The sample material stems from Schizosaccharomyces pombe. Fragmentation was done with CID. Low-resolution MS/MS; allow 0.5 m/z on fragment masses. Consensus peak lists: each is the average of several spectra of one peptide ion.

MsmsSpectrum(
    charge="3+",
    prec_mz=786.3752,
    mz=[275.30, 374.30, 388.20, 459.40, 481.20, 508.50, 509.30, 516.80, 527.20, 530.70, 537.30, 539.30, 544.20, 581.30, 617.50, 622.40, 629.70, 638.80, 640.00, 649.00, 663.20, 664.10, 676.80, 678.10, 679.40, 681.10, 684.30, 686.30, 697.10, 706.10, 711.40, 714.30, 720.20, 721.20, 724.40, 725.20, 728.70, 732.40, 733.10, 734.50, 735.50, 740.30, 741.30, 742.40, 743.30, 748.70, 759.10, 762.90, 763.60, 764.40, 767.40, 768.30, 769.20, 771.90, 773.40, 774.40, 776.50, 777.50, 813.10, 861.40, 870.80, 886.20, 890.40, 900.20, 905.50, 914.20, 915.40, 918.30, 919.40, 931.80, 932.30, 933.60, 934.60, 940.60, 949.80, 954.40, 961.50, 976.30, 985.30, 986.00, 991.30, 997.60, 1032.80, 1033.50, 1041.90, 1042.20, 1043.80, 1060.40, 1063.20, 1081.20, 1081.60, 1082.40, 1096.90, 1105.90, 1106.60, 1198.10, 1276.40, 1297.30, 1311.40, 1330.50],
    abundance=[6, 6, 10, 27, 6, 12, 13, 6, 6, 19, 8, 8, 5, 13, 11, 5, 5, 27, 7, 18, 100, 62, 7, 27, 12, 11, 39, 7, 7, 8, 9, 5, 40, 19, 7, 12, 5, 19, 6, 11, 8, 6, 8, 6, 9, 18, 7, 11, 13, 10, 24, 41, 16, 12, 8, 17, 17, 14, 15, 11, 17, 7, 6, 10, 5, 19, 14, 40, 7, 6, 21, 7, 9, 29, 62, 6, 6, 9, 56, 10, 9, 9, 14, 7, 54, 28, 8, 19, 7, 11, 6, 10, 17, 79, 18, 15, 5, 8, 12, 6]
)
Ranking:
1. KVVGC(+57.02)SC(+57.02)VAVTDYGEDSAALQK (secure, 99%)
Modified residues: carbamidomethylation on C5 and carbamidomethylation on C7
Chemical formula: C98H161N27O36S2
Monoisotopic mass: 2356.1039 Da
Explained intensity: 37%
Bonds covered: 14 of 21
Protein match: Small ribosomal subunit protein eS12A (rps1201, O14062)
Species: Schizosaccharomyces pombe
Fragment matches: 275.30 [y_2+]; 388.20 [y_3+]; 459.40 [y_4+]; 617.50 [y_6+]; 732.40 [y_7+]; 861.40 [y_8+]; 918.30 [y_9+]; 1081.60 [y_10+]; 734.50 [y_14++]; 544.20 [b_5+]; 890.40 [b_8+]; 961.50 [b_9+]; 481.20 [b_9++]; 1060.40 [b_10+]; 581.30 [b_11++]; 638.80 [b_12++]; 720.20 [b_13++]; 870.80 [b_16++]; 949.80 [b_18++]; 985.30 [b_19++]; 1041.90 [b_20++]; 1105.90 [b_21++]; 714.30 [y_7-H2O+]; 527.20 [b_5-NH3+]; 773.40 [b_7-H2O+]; 774.40 [b_7-NH3+]; 711.40 [b_13-H2O++]; 905.50 [b_17-H2O++]; 919.40 [y_9+ iso1]